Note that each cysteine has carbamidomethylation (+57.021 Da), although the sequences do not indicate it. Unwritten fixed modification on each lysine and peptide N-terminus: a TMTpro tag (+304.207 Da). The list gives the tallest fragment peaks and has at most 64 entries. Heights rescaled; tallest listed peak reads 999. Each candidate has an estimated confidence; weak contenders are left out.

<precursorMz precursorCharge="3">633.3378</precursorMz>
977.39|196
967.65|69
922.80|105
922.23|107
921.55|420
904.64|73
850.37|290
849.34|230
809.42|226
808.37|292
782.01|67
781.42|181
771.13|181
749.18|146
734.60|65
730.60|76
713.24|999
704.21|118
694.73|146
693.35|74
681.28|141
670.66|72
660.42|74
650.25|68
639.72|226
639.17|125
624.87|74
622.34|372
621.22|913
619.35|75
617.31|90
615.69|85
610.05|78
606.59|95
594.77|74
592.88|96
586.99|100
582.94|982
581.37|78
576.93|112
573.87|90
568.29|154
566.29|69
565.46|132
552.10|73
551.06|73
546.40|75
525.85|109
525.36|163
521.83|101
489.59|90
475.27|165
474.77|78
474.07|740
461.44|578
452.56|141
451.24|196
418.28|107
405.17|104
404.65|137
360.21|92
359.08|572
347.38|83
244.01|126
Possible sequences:
1. LFQDLQDLFDPSR	99%
Calculated mass: 1896.9906 Da
Mass error: +0.5 ppm
Share of listed intensity explained: 56%
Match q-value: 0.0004
Protein match: Rap guanine nucleotide exchange factor 2 (Rapgef2, Q8CHG7)
Residues: 836-848
Taxon: Mus musculus
Order taken from the database: F2-Q3, P11-R13
Ions assigned: 359.08: y3 | 474.07: y4 | 621.22: y5 | 849.34: y7 | 977.39: y8 | 418.28: b1 | 693.35: b3 | 808.37: b4 | 921.55: b5 | 461.44: b5++ | 525.36: b6++ | 582.94: b7++ | 713.24: b9++ | 573.87: b7-H2O++ | 360.21: y3 isotope | 622.34: y5 isotope

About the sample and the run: The sample derives from Mus musculus. The sample: material: retina; mixed conditions: nine mouse strains at 4, 12 and 18 months, both sexes, plus pooled carrier channel. Protein digestion was performed with trypsin. The instrument was Orbitrap Eclipse, and the fragmentation method was CID. Expect fragment mass errors of up to 0.5 m/z.